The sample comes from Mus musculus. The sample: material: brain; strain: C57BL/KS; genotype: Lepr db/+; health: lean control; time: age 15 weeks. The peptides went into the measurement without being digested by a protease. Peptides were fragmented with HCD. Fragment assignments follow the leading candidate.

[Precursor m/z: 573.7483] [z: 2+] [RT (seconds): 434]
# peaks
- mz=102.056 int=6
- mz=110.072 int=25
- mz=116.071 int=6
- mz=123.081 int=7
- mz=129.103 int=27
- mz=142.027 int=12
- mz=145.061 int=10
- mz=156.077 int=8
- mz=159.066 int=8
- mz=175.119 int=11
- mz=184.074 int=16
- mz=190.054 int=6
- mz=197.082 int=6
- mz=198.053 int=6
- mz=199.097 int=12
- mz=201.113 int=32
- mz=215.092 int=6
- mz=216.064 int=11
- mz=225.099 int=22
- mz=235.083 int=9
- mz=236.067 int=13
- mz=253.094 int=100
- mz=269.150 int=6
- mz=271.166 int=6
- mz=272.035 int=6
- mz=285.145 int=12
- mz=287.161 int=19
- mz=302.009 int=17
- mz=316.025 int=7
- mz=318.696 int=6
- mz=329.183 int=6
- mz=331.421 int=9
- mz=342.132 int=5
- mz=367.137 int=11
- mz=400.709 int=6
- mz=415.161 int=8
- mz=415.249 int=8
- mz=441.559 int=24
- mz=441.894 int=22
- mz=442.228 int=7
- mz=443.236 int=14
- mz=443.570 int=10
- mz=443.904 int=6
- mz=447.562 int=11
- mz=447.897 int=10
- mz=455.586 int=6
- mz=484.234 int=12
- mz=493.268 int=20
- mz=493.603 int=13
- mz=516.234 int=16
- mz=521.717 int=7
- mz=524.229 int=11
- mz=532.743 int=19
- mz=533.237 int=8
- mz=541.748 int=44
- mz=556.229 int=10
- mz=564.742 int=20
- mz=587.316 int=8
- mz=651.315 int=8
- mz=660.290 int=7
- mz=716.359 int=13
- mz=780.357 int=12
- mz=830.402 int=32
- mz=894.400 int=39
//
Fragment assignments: 253.094: b2, 541.748: precursor-CH4SO++, 894.400: y7, 830.402: y7-CH4SO, 110.072: H immonium, 225.099: a2, 564.742: precursor-H2O++, 516.234: y8++, 716.359: y6-CH4SO, 780.357: y6, 484.234: y8-CH4SO++, 367.137: b3, 175.119: y1, 235.083: b2-H2O, 651.315: y5, 587.316: y5-CH4SO, 102.056: E immonium
Putative IDs:
1. DHNEEM(+15.99)VTR, probability 99%
Modifications: oxidation on M6
Formula: C44H71N15O19S
Monoisotopic mass: 1145.4771 Da
Mass error: +4.3 ppm
Intensity explained: 43%
Cleavages seen: 5 of 8
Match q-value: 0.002
Taxon: Mus musculus
Neutral mass: 1145.482 Da